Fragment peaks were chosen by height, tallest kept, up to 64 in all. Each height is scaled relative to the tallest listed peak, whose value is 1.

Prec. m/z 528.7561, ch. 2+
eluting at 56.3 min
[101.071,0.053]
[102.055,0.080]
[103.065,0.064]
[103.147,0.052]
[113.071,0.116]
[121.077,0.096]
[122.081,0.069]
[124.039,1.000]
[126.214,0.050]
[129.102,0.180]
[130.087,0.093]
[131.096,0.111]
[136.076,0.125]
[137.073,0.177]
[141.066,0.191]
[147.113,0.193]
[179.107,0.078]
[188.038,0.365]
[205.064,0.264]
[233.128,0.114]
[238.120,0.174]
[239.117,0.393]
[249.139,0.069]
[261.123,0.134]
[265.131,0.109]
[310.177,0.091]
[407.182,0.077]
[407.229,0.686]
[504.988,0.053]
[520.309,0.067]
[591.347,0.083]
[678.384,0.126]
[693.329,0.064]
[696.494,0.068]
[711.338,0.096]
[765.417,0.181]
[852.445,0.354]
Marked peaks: 129.10 is y1-H2O; 130.09 is y1-NH3; 136.08 is immonium Y; 141.07 is b2-CH4SO; 147.11 is y1; 205.06 is b2; 310.18 is y2; 407.23 is y3; 520.31 is y4; 591.35 is y5; 678.38 is y6; 765.42 is y7; 852.45 is y8
Candidate sequences: {"GM(ox)SSSALPYK": 0.99}
Elemental formula: C45H73N11O16S; Precursor mass error: +1.8 ppm; Explained intensity: 42%; Cleavages seen: 8 of 9; Protein's organism: Physcomitrium patens; Precursor neutral mass: 1055.498 Da

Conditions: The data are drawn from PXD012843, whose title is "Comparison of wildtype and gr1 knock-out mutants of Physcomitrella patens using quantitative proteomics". Organism: Physcomitrium patens. 15N metabolic labelling of protonema, mill homogenisation, SDS extraction, FASP tryptic digestion; nanoLC C18 50 cm gradient on Q Exactive Plus, positive mode, top-12 HCD data-dependent acquisition. The sample: material: protonema; treatment: low light; mixed genotypes: wild type background (plastid roGFP2 sensor line) and gr1 knockout. The enzyme used for digestion was trypsin. Fragmentation method: HCD.